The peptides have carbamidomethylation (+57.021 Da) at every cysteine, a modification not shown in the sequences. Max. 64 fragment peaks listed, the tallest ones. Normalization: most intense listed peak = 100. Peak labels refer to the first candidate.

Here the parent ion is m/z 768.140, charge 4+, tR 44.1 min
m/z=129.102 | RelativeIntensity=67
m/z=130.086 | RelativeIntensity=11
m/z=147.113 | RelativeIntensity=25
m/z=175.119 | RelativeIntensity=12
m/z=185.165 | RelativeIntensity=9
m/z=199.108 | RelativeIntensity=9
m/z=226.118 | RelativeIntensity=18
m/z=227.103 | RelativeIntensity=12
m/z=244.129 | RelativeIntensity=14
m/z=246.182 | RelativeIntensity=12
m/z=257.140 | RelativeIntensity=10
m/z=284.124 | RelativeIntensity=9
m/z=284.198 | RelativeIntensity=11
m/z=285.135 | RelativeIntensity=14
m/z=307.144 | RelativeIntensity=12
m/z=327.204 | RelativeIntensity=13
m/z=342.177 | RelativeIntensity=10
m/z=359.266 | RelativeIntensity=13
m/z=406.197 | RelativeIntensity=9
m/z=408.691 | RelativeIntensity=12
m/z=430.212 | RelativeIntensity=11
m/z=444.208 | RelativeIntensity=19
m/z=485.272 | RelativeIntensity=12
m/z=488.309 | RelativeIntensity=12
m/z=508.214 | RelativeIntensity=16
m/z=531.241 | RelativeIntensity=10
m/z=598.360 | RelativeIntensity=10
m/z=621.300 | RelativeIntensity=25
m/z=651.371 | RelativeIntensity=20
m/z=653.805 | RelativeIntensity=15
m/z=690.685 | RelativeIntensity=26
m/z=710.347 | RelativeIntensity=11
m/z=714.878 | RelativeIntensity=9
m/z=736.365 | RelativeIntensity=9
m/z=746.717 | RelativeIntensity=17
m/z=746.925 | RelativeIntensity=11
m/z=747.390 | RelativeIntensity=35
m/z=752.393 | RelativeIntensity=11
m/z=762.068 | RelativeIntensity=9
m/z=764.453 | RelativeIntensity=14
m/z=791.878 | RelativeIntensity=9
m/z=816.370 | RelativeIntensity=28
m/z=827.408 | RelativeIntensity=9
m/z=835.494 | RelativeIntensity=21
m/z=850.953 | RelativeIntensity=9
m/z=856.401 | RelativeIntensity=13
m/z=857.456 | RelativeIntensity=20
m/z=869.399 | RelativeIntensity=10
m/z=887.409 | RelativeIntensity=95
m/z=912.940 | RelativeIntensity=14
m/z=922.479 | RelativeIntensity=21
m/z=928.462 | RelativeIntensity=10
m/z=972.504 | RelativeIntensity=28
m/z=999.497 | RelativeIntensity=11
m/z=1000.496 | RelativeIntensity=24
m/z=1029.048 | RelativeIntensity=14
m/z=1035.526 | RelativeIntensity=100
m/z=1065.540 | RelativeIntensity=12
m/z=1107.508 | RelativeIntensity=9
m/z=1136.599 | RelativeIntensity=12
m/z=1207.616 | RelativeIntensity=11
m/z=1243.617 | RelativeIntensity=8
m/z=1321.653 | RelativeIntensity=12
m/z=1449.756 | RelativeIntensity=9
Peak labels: [(129.102, "y1-H2O"), (130.086, "y1-NH3"), (147.113, "y1"), (199.108, "int PE-CO"), (227.103, "int PE"), (244.129, "int KD"), (246.182, "y2"), (284.124, "int PEG"), (359.266, "y3"), (406.197, "int LYE"), (408.691, "b8 2+"), (444.208, "b9 2+"), (488.309, "y4"), (508.214, "int PEGSH"), (531.241, "b5"), (621.300, "int PEGSHI"), (651.371, "y5"), (690.685, "y18 3+"), (764.453, "y6"), (816.370, "b8"), (835.494, "y7"), (869.399, "b9-H2O"), (887.409, "b9"), (922.479, "y16 2+"), (972.504, "a10"), (1000.496, "b10"), (1035.526, "y18 2+"), (1321.653, "y11"), (1449.756, "y12")]
Ranking:
- TGDEKGVEAIPEGSHIKDNEQALYELVK (prob. 0.99)
Modifications: none; Elemental formula: C133H213N35O48; Protein: Mesoderm induction early response protein 1 (MIER1, Q8N108); Protein's organism: Homo sapiens; Measured neutral mass: 3068.531 Da; Residues the ladder does not order: T1-K5, G6-E8, P11-E12, G13-I16, D18-Q21

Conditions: Sample species: Homo sapiens. Enzyme: trypsin. The data were collected using HCD fragmentation.